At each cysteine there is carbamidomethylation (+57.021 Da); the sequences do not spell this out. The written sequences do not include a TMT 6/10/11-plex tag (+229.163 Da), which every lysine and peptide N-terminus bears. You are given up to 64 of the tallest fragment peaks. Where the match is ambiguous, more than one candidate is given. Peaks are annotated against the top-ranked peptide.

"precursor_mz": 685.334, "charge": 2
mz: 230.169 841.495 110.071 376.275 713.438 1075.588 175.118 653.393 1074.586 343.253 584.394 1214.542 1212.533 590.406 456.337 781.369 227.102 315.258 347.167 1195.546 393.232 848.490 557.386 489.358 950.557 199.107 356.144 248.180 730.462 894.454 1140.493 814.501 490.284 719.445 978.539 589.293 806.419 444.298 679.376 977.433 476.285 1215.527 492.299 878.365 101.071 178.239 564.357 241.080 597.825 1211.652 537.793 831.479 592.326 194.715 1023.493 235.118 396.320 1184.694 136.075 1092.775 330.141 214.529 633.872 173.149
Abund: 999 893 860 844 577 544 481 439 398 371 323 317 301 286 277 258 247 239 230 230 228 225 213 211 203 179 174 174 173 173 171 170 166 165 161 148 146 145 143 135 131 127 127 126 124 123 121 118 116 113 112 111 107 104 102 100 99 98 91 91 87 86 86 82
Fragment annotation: 175.118 y1 +R, 347.167 y3 +GD, 589.293 y5 +LE, 878.365 y7 +CE, 977.433 y8 +V, 393.232 b1 +Y, 492.299 b2 +V, 781.369 b4 +CE, 894.454 b5 +L, 1023.493 b6 +E, 1195.546 b8 +GD, 330.141 y3-NH3, 136.075 Imm-Y, 230.169 intact tag
Top candidate: YVCELEGDR, firm, 99%
Modified residues: only the fixed ones; Elemental formula: C55[13C]4H93N14[15N]O20S; Calculated mass: 1368.6547 Da; Explained intensity: 22%; Backbone bonds with an ion: 6 of 8; Protein: Nicotinamide N-methyltransferase (NNMT, A0ABI7ZDY4); Position in protein: 112-120; Order not fixed by the main ion series: C3-E4, G7-D8
Probably co-isolated: LIQEQHPEEETIK (3+), giving 376.275 y1, 456.337 b2, 489.358 y2, 584.394 b3, 590.406 y3, 713.438 b4, 719.445 y4, 841.495 b5, 848.490 y5, 1074.586 y7

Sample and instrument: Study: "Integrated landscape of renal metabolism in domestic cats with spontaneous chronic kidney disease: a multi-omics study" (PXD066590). Sampled organism(s): Felis catus. Sample conditions: material: kidney cortex. Digest: trypsin. The instrument used was Orbitrap Fusion Lumos.